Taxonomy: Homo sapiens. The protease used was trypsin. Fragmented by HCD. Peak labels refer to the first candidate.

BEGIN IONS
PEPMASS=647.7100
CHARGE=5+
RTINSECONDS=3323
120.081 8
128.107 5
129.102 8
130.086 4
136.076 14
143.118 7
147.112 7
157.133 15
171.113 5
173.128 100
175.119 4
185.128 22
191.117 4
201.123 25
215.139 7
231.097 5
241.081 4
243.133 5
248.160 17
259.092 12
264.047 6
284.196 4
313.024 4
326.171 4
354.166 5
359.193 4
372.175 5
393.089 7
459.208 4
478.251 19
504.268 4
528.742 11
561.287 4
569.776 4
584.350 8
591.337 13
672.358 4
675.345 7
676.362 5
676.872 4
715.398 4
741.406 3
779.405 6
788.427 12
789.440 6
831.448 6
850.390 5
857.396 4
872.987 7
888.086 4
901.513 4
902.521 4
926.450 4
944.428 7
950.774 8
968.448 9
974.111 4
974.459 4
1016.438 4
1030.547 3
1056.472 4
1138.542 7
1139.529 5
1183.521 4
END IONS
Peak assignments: 147.11: y1 +K, 248.16: y2 +T, 478.25: y4 +TE, 591.34: y5 +I, 779.41: y7 +GM, 1138.54: y10 +PFD, 569.78: y10++, 129.10: y1-H2O, 130.09: y1-NH3, 359.19: y3-H2O, 120.08: immonium F, 136.08: immonium Y
ID: [+43.0058]-ETEGDVTSVKDAKIAVYSC[+57.0215]PFDGMITETK (confidence 0.60)